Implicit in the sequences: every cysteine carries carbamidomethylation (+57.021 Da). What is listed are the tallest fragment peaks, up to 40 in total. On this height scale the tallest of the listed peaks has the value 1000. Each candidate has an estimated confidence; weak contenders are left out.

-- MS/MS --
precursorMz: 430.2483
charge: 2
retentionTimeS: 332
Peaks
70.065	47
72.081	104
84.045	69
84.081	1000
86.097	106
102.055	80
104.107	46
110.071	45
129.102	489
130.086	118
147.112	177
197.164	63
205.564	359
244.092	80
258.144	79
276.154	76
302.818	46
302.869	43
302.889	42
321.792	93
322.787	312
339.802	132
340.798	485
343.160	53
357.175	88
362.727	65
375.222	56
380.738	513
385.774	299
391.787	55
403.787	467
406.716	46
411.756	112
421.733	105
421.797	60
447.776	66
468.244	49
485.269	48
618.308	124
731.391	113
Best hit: KLDQVEK (0.99)
Molecular formula: C37H66N10O13; Calculated monoisotopic mass: 858.4811 Da; Cleavages seen: 5 of 6; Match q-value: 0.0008; Precursor neutral mass: 858.482 Da
Assigned peaks:
imm. V 72.081
imm. E-H2O 84.045
imm. K-NH3 84.081
imm. L/I 86.097
imm. E 102.055
y1-H2O 129.102
y1-NH3 130.086
y1 147.112
y2-H2O 258.144
y2 276.154
y3 375.222
p-NH3^2 421.733
b4-NH3 468.244
b4 485.269
y5 618.308
y6 731.391

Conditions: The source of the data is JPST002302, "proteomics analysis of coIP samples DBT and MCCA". Species: Mus musculus. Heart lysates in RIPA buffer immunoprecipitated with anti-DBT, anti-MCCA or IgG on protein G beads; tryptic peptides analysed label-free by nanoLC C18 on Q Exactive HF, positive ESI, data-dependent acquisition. The sample: treatment: anti-MCCA antibody pull-down. Digestion: trypsin. Ion dissociation was performed by HCD.